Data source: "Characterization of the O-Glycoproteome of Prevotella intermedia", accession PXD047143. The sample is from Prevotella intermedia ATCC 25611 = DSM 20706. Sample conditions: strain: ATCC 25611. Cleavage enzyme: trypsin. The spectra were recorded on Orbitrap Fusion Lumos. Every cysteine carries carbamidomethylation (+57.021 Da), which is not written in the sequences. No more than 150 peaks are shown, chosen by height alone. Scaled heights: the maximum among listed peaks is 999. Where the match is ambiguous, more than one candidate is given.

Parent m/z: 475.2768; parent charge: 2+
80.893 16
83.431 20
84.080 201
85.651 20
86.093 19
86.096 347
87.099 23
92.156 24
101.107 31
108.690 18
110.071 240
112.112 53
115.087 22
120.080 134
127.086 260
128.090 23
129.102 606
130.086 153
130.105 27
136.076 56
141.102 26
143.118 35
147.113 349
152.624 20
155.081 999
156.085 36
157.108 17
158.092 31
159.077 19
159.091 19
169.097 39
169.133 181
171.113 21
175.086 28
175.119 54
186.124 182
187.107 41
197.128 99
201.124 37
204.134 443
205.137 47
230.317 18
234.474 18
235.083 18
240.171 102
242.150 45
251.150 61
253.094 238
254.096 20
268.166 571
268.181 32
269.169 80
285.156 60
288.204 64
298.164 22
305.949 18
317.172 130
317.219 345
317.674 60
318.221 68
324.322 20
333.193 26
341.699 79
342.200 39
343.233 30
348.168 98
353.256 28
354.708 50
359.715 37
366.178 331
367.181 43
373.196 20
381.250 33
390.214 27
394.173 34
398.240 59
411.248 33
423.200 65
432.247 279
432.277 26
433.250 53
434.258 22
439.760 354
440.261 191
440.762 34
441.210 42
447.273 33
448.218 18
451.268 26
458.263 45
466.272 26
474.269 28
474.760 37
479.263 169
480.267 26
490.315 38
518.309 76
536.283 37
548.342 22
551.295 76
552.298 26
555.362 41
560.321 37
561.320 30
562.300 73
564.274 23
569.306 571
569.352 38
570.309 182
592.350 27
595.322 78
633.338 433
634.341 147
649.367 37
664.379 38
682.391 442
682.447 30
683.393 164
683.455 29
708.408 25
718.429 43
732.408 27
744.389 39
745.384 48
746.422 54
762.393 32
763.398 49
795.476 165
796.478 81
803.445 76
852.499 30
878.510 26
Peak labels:
y1+ 147.113
y2+ 204.134
y3+ 317.219
y4+ 432.247
y5+ 569.306
y5++ 285.156
y6+ 682.391
y6++ 341.699
y7+ 795.476
y7++ 398.240
y8+ 852.499
b2+ 155.081
b3+ 268.166
b4+ 381.250
b5+ 518.309
b6+ 633.338
b6++ 317.172
b7+ 746.422
b8+ 803.445
y1-H2O+ 129.102
y1-NH3+ 130.086
y2-H2O+ 186.124
y2-NH3+ 187.107
y5-H2O+ 551.295
y6-H2O+ 664.379
a2+ 127.086
a3+ 240.171
a4+ 353.256
a5+ 490.315
a7+ 718.429
parent-H2O++ 466.272
internal GL-CO 143.118
internal GL 171.113
internal LH 251.150
internal HD 253.094
internal LHD 366.178
internal HDIG 423.200
internal LLHD 479.263
imm(K-NH3) 84.080
imm(L/I) 86.096
imm(K) 101.107
imm(H) 110.071
imm(L/I) 13C 87.099
a2+ 13C 128.090
y1-H2O+ 13C 130.105
b2+ 13C 156.085
y2+ 13C 205.137
internal HD 13C 254.096
b3+ 13C 269.169
b6++ 13C 317.674
y3+ 13C 318.221
y6++ 13C 342.200
internal LHD 13C 367.181
y4+ 13C 433.250
internal LLHD 13C 480.267
y5-H2O+ 13C 552.298
y5+ 13C 570.309
b6+ 13C 634.341
y6+ 13C 683.393
y7+ 13C 796.478
Putative peptide: [+26.0157]-AGLLHDIGK
P(correct): 65%
Measured neutral mass: 948.539 Da